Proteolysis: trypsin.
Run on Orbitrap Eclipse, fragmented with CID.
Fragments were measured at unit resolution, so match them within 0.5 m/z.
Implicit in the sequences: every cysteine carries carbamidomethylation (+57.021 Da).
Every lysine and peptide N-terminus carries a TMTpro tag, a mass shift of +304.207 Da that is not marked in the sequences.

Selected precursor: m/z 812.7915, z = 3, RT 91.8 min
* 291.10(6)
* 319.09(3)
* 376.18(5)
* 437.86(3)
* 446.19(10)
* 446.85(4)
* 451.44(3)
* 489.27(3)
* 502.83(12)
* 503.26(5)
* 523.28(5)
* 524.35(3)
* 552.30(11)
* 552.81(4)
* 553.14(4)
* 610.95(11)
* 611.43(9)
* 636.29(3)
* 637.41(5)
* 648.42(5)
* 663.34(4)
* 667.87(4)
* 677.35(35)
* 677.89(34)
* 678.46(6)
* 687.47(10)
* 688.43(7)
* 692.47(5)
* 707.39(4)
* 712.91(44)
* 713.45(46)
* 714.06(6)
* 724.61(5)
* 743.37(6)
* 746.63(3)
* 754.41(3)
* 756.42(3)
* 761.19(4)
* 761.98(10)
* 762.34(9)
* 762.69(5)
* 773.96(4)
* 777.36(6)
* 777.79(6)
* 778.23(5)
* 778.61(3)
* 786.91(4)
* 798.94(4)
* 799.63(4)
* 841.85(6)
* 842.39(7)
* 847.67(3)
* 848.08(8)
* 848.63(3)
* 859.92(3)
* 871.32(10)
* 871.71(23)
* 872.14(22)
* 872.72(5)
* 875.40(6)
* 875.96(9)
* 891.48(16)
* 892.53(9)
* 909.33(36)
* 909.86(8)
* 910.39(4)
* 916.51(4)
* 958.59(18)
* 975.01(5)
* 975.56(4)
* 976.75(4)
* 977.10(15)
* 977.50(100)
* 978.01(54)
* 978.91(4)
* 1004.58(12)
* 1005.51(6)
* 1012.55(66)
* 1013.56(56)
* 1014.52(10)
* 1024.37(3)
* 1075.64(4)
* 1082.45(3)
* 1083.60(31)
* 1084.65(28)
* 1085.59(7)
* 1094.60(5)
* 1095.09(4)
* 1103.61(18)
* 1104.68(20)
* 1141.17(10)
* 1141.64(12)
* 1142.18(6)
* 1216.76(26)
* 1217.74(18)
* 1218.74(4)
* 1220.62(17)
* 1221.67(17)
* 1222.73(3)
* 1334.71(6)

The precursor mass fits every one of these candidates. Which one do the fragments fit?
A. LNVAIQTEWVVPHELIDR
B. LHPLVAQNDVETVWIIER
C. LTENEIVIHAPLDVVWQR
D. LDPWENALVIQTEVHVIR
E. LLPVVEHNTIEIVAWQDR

Selected: C, LTENEIVIHAPLDVVWQR.

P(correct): 99%
Fragment matches: {"y8": 1012.55, "b10^2+": 712.91, "b9^2+": 677.35, "y9": 1083.60, "b8": 1216.76, "b8 13C": 1217.74, "b7": 1103.61, "y10": 1220.62, "b5": 891.48, "b6": 1004.58, "b6^2+": 502.83, "b7^2+": 552.30, "y10^2+": 610.95, "y5": 687.47, "b13^2+": 875.96, "b5 13C": 892.53, "b4": 762.34, "b6 13C": 1005.51, "b3": 648.42, "y3": 489.27}